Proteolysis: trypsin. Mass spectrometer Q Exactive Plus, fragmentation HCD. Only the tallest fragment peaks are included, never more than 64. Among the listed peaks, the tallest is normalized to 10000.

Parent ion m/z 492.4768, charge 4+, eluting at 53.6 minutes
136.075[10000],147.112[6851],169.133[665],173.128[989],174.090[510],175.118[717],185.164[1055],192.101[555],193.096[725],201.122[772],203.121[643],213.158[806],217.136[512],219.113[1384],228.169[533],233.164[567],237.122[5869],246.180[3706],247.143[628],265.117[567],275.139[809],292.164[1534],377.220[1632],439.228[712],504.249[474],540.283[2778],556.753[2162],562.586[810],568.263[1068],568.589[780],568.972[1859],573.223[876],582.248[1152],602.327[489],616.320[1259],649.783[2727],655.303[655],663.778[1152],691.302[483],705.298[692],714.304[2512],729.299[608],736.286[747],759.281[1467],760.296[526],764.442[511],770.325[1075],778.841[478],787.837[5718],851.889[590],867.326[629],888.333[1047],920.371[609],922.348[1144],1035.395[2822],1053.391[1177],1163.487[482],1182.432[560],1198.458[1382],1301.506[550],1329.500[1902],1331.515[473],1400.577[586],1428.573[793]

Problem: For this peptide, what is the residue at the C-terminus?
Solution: Lysine, written K.

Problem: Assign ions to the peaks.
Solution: 147.112 [y1 +K], 246.180 [y2 +V], 377.220 [y3 +M], 655.303 [y5 +DY], 556.753 [y9++], 649.783 [y11++ +GE], 787.837 [y13++ +FE], 851.889 [y14++ +K], 568.263 [y14+++], 265.117 [b2 +TY], 540.283 [b4 +KF], 714.304 [b12++], 228.169 [y2-H2O], 778.841 [y13-H2O++], 705.298 [b12-H2O++], 237.122 [a2], 292.164 [int. YK], 439.228 [int. YKF], 136.075 [imm. Y]

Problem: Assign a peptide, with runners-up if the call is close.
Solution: TYKFEGEARDN(+0.98)DYMVK (high)

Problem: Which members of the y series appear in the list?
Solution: y1, y2, y3, y5, y9, y11, y13 and y14.

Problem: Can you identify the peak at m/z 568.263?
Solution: The peak at m/z 568.263 is the ion y14+++, which here means the last 14 residues (KFEGEARDNDYMVK), charge 3+.